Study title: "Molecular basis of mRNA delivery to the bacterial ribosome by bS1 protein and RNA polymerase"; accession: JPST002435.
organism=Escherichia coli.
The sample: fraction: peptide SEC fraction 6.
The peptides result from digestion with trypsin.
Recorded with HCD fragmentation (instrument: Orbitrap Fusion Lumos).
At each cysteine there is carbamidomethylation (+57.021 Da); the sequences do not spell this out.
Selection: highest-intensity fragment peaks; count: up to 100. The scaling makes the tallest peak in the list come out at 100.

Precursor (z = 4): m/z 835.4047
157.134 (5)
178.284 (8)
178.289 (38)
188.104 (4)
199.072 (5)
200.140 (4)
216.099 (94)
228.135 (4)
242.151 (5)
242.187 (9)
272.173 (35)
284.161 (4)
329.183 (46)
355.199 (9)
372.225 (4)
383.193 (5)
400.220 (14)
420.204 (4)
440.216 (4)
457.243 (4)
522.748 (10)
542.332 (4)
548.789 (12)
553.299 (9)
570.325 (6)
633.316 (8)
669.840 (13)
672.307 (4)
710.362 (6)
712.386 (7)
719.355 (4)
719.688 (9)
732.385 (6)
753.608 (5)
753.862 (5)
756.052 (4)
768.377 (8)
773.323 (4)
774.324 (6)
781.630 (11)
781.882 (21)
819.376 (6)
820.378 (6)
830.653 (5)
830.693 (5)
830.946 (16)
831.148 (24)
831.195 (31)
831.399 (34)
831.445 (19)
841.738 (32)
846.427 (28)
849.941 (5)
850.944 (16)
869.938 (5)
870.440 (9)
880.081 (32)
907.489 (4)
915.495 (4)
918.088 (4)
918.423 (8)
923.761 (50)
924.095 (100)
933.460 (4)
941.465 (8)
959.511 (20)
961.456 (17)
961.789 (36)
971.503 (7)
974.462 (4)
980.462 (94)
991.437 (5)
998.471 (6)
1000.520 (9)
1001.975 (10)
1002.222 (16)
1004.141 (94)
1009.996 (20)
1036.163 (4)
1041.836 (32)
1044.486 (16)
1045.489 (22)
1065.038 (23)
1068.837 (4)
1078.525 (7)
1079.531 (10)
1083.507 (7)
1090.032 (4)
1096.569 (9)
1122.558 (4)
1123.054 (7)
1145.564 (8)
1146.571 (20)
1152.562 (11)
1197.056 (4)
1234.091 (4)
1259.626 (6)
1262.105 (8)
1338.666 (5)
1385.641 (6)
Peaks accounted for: y3+ = 420.204; y5+ = 633.316; y6+ = 732.385; y7+ = 846.427; y8+ = 959.511; y9+ = 1096.569; y9++ = 548.789; y12+ = 1338.666; y12++ = 669.840; y16++ = 869.938; y17++ = 941.465; y18++ = 1009.996; y19++ = 1078.525; y19+++ = 719.355; y20+++ = 768.377; y22++ = 1262.105; y22+++ = 841.738; y23+++ = 880.081; y24+++ = 923.761; y25+++ = 961.456; y26+++ = 980.462; y27+++ = 1004.141; y28+++ = 1041.836; y28++++ = 781.630; b2+ = 216.099; b3+ = 329.183; b4+ = 400.220; b5+ = 457.243; b6+ = 570.325; b2-NH3+ = 199.072; b4-NH3+ = 383.193; b5-NH3+ = 440.216; b6-NH3+ = 553.299; a2+ = 188.104; a4+ = 372.225; a6+ = 542.332; prec-NH3++++ = 831.148; int NL-CO = 200.140; int NL = 228.135; int LAG = 242.151; y19+++ isotope = 719.688; y28++++ isotope = 781.882; prec-NH3++++ isotope = 831.399; y16++ isotope = 870.440; y24+++ isotope = 924.095; y25+++ isotope = 961.789
Best match: TNLAGLMDGYFHHE[+14.0157]ASIEGGQHLNVNVMNR (fair, 80%); or TNLAGLMDGYFHHEASIE[+14.0157]GGQHLNVNVMNR (speculative, 10%)
Protein match: Formate acetyltransferase 1 (pflB, P09373) | Protein positions: 684-713 | Organism: Escherichia coli